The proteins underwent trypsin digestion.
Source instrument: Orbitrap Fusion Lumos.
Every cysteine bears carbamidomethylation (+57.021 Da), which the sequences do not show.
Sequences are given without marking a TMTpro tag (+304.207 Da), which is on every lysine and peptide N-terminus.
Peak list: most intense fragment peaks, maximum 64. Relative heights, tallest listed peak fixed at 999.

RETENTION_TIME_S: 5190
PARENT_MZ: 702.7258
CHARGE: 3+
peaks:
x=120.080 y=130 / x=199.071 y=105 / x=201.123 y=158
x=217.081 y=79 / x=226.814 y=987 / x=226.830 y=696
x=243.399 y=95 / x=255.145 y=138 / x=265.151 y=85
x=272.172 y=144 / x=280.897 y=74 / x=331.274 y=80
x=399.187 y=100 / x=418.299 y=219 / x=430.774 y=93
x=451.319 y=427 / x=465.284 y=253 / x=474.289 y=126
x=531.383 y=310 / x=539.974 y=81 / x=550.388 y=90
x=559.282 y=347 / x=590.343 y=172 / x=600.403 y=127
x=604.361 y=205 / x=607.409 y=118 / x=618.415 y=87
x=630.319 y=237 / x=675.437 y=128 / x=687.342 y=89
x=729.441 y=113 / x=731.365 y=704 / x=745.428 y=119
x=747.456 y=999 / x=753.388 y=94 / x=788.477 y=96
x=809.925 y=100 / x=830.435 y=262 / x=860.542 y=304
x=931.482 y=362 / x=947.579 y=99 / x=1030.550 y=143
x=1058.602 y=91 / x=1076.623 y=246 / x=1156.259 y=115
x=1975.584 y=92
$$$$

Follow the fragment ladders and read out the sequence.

The precursor is at m/z 702.7258, its charge is 3+, and its neutral mass is 2105.156 Da.

For the y series, read from the C-terminus and start from water plus a proton (19.018):
y2 272.172: +253.154 = a gap that may be P + R (this step gives no order)
y ion 559.282: +287.110 = a gap that may be T + W (this step gives no order)
y ion 630.319: +71.037 = A
y ion 731.365: +101.046 = T
y ion 830.435: +99.070 = V
y ion 931.482: +101.047 = T
y ion 1030.550: +99.068 = V
From: last y ion; to: whole peptide (MH+); difference: 1075.61 = a gap, left open

b series from the N-terminal end, starting value H+ (1.007):
b1 418.299: +417.292 = L/I with the terminal +304.21
b2 531.383: +113.084 = L/I
b3 618.415: +87.032 = S
b4 747.456: +129.041 = E
b5 860.542: +113.086 = L/I
b6 947.579: +87.037 = S
b7 1076.623: +129.044 = E

The steps fix LLSELSEVTVTA<287.110><253.154>, where a mass stands for residues that they leave open. L = Leu or Ile.

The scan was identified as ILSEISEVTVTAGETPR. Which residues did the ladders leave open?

GET accounts for the 287.110 gap (calc. 287.112).
PR accounts for the 253.154 gap (calc. 253.154).
Total: 2105.154 Da calculated, 2105.156 Da from the precursor.

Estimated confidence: 99%
Peaks accounted for:
199.071: internal SE-18
201.123: internal LS
217.081: internal SE
255.145: y2-17
272.172: y2
418.299: b1
531.383: b2
559.282: y5
600.403: b3-18
618.415: b3
630.319: y6
729.441: b4-18
731.365: y7
747.456: b4
830.435: y8
860.542: b5
931.482: y9
947.579: b6
1030.550: y10
1058.602: b7-18
1076.623: b7